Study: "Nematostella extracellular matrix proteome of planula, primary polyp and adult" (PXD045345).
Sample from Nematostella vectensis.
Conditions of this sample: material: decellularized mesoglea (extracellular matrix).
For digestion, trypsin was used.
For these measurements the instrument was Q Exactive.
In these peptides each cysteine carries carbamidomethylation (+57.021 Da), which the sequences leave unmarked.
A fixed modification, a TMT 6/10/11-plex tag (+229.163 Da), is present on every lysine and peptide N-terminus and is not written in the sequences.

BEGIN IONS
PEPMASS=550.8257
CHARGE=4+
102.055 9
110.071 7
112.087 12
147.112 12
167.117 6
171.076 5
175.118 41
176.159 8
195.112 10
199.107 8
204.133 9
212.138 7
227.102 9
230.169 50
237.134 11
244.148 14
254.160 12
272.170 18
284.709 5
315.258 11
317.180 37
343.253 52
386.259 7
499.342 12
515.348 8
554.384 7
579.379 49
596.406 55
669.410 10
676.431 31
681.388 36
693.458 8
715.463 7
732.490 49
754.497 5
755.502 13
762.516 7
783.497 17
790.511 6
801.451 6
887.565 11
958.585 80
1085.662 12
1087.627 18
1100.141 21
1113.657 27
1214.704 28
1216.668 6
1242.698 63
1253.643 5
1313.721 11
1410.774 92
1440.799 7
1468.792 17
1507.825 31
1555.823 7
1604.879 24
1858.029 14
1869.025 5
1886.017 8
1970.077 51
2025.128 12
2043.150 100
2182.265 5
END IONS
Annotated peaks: y1 +R = 175.118, y4 +SLK = 732.490, y6 +PE = 958.585, y7 +E = 1087.627, y8 +E = 1216.668, y9 +P = 1313.721, y10 +P = 1410.774, y11 +P = 1507.825, y12 +P = 1604.879, y14 +PR = 1858.029, b1 +L = 343.253, b3 +PR = 596.406, b4 +P = 693.458, b5 +P = 790.511, b6 +P = 887.565, b8 +PE = 1113.657, b9 +E = 1242.698, b11 +PE = 1468.792, b12 +S = 1555.823, y2-NH3 = 515.348, y4-NH3 = 715.463, b3-NH3 = 579.379, b4-NH3 = 676.431, a1 = 315.258, a5 = 762.516, a8 = 1085.662, a9 = 1214.704, a11 = 1440.799, internal PP-CO = 167.117, internal PP = 195.112, internal PE-CO = 199.107, internal PE = 227.102, internal PR = 254.160, E immonium = 102.055, R-NH3 immonium = 112.087, tag ion = 230.169
Rank 1: LPRPPPPEEPESLKR - 99%
PTMs: only the fixed ones; Chemical formula: C94[13C]8H168N24[15N]2O27; Calculated monoisotopic mass: 2199.2781 Da; Precursor mass error: -2.0 ppm; Bonds covered: 11 of 14; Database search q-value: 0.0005; Species: Nematostella vectensis; Neutral mass: 2199.274 Da; Residues whose order the peaks leave open: P2-R3, P10-E11, L13-K14